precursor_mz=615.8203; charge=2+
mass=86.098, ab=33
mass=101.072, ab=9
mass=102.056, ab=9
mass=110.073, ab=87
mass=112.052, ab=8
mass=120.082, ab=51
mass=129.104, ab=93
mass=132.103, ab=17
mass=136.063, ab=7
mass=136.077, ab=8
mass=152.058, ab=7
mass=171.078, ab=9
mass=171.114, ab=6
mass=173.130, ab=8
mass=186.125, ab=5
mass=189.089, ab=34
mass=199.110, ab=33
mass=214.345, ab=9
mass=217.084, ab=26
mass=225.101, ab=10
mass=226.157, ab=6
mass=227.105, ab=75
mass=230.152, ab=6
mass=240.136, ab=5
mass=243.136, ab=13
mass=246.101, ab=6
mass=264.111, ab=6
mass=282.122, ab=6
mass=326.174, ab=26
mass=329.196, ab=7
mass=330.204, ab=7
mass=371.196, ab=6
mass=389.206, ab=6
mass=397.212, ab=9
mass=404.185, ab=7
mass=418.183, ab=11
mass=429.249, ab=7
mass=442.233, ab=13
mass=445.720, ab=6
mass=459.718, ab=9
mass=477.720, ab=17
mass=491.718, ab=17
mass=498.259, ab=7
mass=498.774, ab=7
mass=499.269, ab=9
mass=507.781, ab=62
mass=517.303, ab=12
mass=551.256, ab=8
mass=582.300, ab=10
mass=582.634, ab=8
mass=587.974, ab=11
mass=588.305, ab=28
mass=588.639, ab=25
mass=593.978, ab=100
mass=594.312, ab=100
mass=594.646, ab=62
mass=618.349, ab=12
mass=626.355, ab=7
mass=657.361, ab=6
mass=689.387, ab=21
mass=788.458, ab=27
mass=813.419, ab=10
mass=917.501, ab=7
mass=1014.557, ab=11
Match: SEPEVATKQEL
Confidence in the match: 99%
Other candidates: nothing close
Chemical formula: C52H87N13O21
Mass error: +9.8 ppm
Matched intensity: 29%
Bond coverage: 8 of 10
Neutral mass: 1229.626 Da
Assignments:
507.78 y9^2
189.09 a2
86.10 imm L/I
788.46 y7
326.17 internal-PEV
217.08 b2
689.39 y6
132.10 y1
243.14 y2-18
618.35 y5
517.30 y4
1014.56 y9
101.07 imm Q
102.06 imm E
499.27 y9-17^2
397.21 internal-PEVA
498.77 y9-18^2
626.36 internal-PEVATK
917.50 y8
429.25 internal-ATKQ
498.26 internal-PEVAT
389.21 y3
371.20 y3-18

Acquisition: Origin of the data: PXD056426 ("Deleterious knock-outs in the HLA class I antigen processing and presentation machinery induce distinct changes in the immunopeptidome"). The sample was sourced from Homo sapiens. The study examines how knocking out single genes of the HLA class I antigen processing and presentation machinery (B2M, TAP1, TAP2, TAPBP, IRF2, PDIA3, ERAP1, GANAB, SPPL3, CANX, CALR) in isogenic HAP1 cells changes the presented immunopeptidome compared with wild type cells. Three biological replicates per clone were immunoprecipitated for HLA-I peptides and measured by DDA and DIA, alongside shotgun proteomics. Conditions of this sample: strain: HAP1; material: cultured cells; extract: HLA class I immunopeptides (W6/32 immunoprecipitation). Sample preparation did not include digestion with a protease. For these measurements the instrument was Q Exactive HF and fragmentation was done by HCD.